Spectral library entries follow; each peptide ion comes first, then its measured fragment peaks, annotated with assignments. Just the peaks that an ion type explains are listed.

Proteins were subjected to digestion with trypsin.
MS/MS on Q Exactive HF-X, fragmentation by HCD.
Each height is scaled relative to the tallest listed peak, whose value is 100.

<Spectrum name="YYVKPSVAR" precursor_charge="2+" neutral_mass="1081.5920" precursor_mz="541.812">
<Mz>529.316 299.143 327.138 756.482 136.077 657.413 228.174 460.277 329.210 175.121 378.744 426.207 919.549 235.147 265.162 512.290 432.263 263.142 739.461 320.697 511.307 158.094</Mz>
<i>100.00 60.69 53.47 40.65 39.16 37.77 16.06 12.85 11.38 11.15 5.10 5.07 4.24 3.45 2.92 2.86 2.62 2.11 1.74 1.67 1.43 1.39</i>
<assignment>"y5" "a2" "b2" "y7" "Y immonium" "y6" "VK internal" "y8²⁺" "y6²⁺" "y1" "y7²⁺" "b3" "y8" "YV-CO internal" "y5²⁺" "y5-NH3" "y4" "YV internal" "y7-NH3" "y6-NH3²⁺" "y5-H2O" "y1-NH3"</assignment>
</Spectrum>
Certainty: firm, 99%